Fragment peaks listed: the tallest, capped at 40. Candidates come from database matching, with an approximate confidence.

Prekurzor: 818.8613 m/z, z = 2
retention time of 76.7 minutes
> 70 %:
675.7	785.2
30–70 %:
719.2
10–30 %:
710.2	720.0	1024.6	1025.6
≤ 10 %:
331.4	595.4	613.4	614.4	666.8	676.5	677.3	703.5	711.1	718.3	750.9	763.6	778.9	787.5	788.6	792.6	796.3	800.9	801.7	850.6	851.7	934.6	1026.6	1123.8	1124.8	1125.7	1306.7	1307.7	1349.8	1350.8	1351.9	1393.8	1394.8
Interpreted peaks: y3 +SPK at 331.4; y6 +NEE at 703.5; y7 +F at 850.6; y8 +C[+71.0371] at 1024.6; y9 +V at 1123.8; y11 +PE at 1349.8; y11²⁺ at 675.7; y12²⁺ +S at 719.2; b6 at 613.4; b7 +C[+71.0371] at 787.5; b8 +F at 934.6; b11 +NEE at 1306.7; b12 +S at 1393.8; y12-H2O²⁺ at 710.2; b6-H2O at 595.4; b6 13C at 614.4; b7 13C at 788.6; y7 13C at 851.7; y8 13C at 1025.6; y9 13C at 1124.8; b11 13C at 1307.7; y11 13C at 1350.8; b12 13C at 1394.8
Candidate: AESPEVC[+71.0371]FNEESPK (confidence 0.90)
Modified residues: propionamide on C7; Elemental formula: C69H105N17O27S; Theoretical neutral mass: 1635.7087 Da; Precursor error: -0.4 ppm; Matched intensity: 58%; From protein: Afamin (AFM, P43652); Organism: Homo sapiens; Neutral mass: 1635.708 Da; Order not shown by the fragments: A1-E2, P4-E5, N9-E11, P13-K14

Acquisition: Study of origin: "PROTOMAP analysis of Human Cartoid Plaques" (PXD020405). The sample derives from Homo sapiens. Sample conditions: material: carotid atherosclerotic plaque tissue; clinical group: carotid atherosclerosis; method: SDS-PAGE in-gel tryptic digest, label-free LC-MS/MS; fraction: gel band 6. Proteins were digested with trypsin. Fragmentation: CID. MS2 resolution: low (0.5 m/z tolerance).